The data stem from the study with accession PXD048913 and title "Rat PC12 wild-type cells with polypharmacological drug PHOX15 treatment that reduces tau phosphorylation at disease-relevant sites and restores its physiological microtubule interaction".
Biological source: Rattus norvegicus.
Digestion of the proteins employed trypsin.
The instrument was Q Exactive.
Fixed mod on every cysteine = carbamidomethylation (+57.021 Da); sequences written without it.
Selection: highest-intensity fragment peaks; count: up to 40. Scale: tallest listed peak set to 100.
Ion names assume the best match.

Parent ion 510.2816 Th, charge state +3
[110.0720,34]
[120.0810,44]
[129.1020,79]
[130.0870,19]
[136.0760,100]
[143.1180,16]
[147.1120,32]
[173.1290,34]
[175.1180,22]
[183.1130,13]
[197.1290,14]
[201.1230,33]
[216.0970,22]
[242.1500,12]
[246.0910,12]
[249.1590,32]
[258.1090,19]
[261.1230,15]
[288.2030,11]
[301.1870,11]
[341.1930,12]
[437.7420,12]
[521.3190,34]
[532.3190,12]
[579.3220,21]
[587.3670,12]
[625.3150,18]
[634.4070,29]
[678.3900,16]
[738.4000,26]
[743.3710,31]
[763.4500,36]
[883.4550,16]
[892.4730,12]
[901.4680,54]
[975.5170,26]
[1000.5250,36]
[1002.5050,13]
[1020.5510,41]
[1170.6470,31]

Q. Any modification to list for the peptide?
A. Modifications to report: none.

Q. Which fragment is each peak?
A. y1 +K 147.1120, y3 +GH 341.1930, y5 +HF 625.3150, y6 +L 738.4000, y7 +Y 901.4680, y8 +V 1000.5250, y10 +GL 1170.6470, b2 +LS 201.1230, y1-18 129.1020, y1-17 130.0870, b2-18 183.1130, a2 173.1290, int SAG 216.0970, int AGL 242.1500, imm. H 110.0720, imm. F 120.0810, imm. Y 136.0760

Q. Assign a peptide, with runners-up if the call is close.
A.
1. LSSAGLVYLHFGHK (99%)

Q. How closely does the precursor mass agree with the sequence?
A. Referenced to the computed m/z of 510.2805, the error is +2.1 ppm.